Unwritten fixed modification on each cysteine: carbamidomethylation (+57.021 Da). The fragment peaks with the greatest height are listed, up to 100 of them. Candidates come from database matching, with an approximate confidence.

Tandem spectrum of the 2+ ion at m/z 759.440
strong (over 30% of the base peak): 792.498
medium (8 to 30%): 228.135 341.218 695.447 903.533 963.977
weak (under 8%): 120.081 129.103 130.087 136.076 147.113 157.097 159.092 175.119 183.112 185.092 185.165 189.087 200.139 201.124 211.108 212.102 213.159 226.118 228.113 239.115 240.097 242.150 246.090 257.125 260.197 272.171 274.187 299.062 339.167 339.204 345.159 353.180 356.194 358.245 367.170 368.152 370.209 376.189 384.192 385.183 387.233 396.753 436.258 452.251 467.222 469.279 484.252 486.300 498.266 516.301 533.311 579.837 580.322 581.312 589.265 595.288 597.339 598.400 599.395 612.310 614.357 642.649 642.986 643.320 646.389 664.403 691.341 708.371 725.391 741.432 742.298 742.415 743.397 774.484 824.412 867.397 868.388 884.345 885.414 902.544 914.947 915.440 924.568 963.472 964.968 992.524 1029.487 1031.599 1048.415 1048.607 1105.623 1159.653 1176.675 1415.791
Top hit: INLQQQPPPLQIK selected as M+1
Certainty: 90%
PTMs: none | Intensity explained: 64% | Bonds covered: 9 of 12 | From protein: TOX high mobility group box family member 4 (TOX4, O94842) | Taxon: Homo sapiens | Precursor neutral mass: 1516.865 Da (M+1 peak)
Assigned peaks: y1-H2O (129.103) | y1-NH3 (130.087) | y1 (147.113) | a2 (200.139) | b2-NH3 (211.108) | int. QP (226.118) | b2 (228.135) | int. LQ (242.150) | int. QQ (257.125) | y2 (260.197) | int. PLQ (339.204) | b3 (341.218) | int. NLQ (356.194) | int. LQQ (370.209) | int. QQQ (385.183) | y7²⁺ (396.753) | int. PPLQ (436.258) | b4-NH3 (452.251) | b4 (469.279) | int. NLQQ (484.252) | int. LQQQ (498.266) | y9-NH3²⁺ (516.301) | int. PPPLQ (533.311) | y10-NH3²⁺ (580.322) | b5 (597.339) | y5 (598.400) | int. PPPLQI (646.389) | y6 (695.447) | b6-NH3 (708.371) | b6 (725.391) | y7 (792.498) | y8-NH3 (903.533) | y9-NH3 (1031.599) | y9 (1048.607) | y10-NH3 (1159.653) | y10 (1176.675)

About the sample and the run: Sample origin: Homo sapiens. Proteins were digested with trypsin. Fragmentation type: HCD.